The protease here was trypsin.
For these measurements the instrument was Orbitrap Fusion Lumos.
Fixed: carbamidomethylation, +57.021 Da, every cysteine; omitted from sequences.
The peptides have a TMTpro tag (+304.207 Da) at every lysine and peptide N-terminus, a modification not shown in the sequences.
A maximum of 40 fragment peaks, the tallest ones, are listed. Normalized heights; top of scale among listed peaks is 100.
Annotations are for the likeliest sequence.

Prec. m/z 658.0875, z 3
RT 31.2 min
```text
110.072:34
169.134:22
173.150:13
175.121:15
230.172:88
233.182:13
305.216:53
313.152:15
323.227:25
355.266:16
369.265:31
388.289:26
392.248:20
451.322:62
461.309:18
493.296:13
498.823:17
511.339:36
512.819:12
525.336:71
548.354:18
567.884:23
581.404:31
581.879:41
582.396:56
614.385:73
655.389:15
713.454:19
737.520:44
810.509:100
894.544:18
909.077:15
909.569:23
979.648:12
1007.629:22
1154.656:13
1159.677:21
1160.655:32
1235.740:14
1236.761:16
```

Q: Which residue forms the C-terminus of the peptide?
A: K, that is, lysine.

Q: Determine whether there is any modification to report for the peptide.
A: None.

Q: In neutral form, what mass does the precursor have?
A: 1971.241 Da; that is (m/z − 1.00728) times 3.

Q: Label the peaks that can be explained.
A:
451.322 → y1 +K
614.385 → y2 +Y
713.454 → y3 +V
810.509 → y4 +P
1235.740 → y8
737.520 → b1 +K
369.265 → b1^2+
461.309 → b3^2+ +PS
525.336 → b4^2+ +Q
581.879 → b5^2+ +L
313.152 → int PSQ
305.216 → cleaved tag

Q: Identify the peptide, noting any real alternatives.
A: KPSQLPVYK
P(correct): 0.99

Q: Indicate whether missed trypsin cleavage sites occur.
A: The peptide contains none.

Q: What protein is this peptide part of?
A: Adenomatous polyposis coli protein (Apc, Q61315), residues 1606 to 1614.